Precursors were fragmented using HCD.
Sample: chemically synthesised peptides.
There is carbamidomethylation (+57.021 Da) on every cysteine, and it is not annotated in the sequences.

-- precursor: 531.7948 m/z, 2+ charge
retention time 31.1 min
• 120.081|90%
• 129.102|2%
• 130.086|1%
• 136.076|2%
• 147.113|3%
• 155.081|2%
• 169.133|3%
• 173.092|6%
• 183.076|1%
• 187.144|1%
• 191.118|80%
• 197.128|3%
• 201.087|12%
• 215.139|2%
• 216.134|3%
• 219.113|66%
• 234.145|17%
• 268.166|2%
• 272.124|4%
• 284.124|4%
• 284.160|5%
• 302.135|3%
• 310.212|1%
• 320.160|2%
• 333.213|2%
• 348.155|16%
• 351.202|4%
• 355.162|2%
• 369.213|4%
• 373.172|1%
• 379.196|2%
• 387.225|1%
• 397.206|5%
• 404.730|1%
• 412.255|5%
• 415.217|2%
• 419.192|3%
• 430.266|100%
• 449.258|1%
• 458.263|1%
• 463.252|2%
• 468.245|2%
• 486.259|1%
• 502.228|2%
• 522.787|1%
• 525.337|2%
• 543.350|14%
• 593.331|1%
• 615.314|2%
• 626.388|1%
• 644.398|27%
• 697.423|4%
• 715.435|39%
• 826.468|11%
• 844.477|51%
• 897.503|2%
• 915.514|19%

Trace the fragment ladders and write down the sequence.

The precursor ion at m/z 531.7948 carries charge 2+, so its neutral mass is 1061.575 Da.

y ladder, starting at 19.018 for water plus a proton, read from the C-terminus:
y1 147.113: +128.095 = K
y2 234.145: +87.032 = S
y3 333.213: +99.068 = V
y4 430.266: +97.053 = P
y5 543.350: +113.084 = L/I
y6 644.398: +101.048 = T
y7 715.435: +71.037 = A
y8 844.477: +129.042 = E
y9 915.514: +71.037 = A
The gap from the last y ion to the whole peptide (MH+) is 147.07, which corresponds to F

b ions: N-terminus first, starting mass one proton (1.007):
b2 219.113: +218.106 = a mass that would fit A + F
b3 348.155: +129.042 = E
b4 419.192: +71.037 = A

The matched sequence, FAEATLPVSK, has a theoretical mass of 1061.576 Da. The mass differences alone cannot distinguish L from I.

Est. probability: 99%
Fragment ions:
| m/z | ion |
|---|---|
| 147.113 | y1 |
| 234.145 | y2 |
| 333.213 | y3 |
| 430.266 | y4 |
| 543.350 | y5 |
| 644.398 | y6 |
| 715.435 | y7 |
| 844.477 | y8 |
| 915.514 | y9 |
| 458.263 | y9^2 |
| 219.113 | b2 |
| 348.155 | b3 |
| 419.192 | b4 |
| 129.102 | y1-18 |
| 130.086 | y1-17 |
| 216.134 | y2-18 |
| 412.255 | y4-18 |
| 525.337 | y5-18 |
| 626.388 | y6-18 |
| 697.423 | y7-18 |
| 826.468 | y8-18 |
| 897.503 | y9-18 |
| 449.258 | y9-18^2 |
| 502.228 | b5-18 |
| 615.314 | b6-18 |
| 191.118 | a2 |
| 320.160 | a3 |
| 522.787 | prec-18^2 |
| 155.081 | internal AT-18 |
| 169.133 | internal PV-28 |
| 173.092 | internal AT |
| 183.076 | internal AE-18 |
| 187.144 | internal TL-28 |
| 197.128 | internal PV |
| 201.087 | internal AE |
| 215.139 | internal TL |
| 272.124 | internal AEA |
| 284.124 | internal EAT-18 |
| 284.160 | internal PVS |
| 302.135 | internal EAT |
| 310.212 | internal LPV |
| 373.172 | internal AEAT |
| 415.217 | internal EATL |
| 120.081 | immonium F |